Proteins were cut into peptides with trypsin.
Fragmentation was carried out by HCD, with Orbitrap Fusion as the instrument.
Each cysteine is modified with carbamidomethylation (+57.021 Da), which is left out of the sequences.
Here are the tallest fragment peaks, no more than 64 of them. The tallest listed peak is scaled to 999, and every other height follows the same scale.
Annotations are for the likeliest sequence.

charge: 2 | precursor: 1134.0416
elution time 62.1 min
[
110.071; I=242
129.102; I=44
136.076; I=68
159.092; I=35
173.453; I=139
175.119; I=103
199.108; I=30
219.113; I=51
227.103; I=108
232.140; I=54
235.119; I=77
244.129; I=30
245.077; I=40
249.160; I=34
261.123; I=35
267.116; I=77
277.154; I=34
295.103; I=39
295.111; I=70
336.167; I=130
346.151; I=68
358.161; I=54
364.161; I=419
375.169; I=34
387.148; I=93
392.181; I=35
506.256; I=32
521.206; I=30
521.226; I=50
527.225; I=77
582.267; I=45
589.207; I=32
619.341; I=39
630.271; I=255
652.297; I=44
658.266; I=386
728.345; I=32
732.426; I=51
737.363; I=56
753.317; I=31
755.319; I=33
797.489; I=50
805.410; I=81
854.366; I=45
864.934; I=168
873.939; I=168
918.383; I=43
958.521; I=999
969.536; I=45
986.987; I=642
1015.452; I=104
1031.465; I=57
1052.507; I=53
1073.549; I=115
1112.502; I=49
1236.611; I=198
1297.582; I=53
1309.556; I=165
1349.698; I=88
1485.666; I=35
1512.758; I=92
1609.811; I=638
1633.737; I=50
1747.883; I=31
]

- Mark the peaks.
  imm(H): 110.071
imm(Y): 136.076
y1: 175.119
int. PE-CO: 199.108
int. PE: 227.103
int. HP: 235.119
int. PY: 261.123
a2: 267.116
b2: 295.111
int. PEH-H2O: 346.151
int. PEH: 364.161
y4: 506.256
b4: 521.206
int. EHPY: 527.225
y5: 619.341
a5: 630.271
int. PYLYD: 652.297
b5: 658.266
y6: 732.426
int. PEHPYL: 737.363
b6: 755.319
y13^2: 805.410
y14-H2O^2: 864.934
y14^2: 873.939
b7: 918.383
y8: 958.521
y16^2: 986.987
b8: 1031.465
y17^2: 1052.507
y9: 1073.549
y10: 1236.611
b10: 1309.556
y11: 1349.698
y12: 1512.758
y13: 1609.811

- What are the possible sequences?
  YMPEHPYLYDPEILTTER
How sure: 0.99
Probably co-isolated: YIDEIFSTGQGTVTYENDGR (2+, m/z 1133.02): y2 232.140, b2 277.154, b3 392.181, b4 521.226, y6 753.317, y7 854.366